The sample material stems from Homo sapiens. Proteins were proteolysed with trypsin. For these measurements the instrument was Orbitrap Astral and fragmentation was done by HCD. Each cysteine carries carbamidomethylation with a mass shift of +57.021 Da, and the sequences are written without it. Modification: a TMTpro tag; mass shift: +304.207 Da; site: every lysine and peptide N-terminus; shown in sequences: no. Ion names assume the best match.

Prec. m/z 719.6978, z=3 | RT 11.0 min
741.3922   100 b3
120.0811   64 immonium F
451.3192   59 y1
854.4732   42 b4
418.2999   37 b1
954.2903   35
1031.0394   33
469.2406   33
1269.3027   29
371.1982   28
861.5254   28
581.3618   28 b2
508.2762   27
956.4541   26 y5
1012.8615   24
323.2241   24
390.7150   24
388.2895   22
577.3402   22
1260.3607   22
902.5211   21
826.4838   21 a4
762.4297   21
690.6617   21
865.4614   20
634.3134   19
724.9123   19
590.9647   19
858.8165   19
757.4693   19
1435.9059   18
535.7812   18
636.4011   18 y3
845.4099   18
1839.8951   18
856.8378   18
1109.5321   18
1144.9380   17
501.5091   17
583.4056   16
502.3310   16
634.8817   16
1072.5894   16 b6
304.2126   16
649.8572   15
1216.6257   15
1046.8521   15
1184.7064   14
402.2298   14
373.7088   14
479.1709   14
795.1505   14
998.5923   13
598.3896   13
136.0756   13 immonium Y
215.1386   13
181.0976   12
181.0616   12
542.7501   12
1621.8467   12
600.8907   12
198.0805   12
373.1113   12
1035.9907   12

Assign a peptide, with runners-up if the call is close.
1. LYCLFAECCGQK	0.99

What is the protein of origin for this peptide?
Torsin-1A (TOR1A, O14656), residues 42 to 53.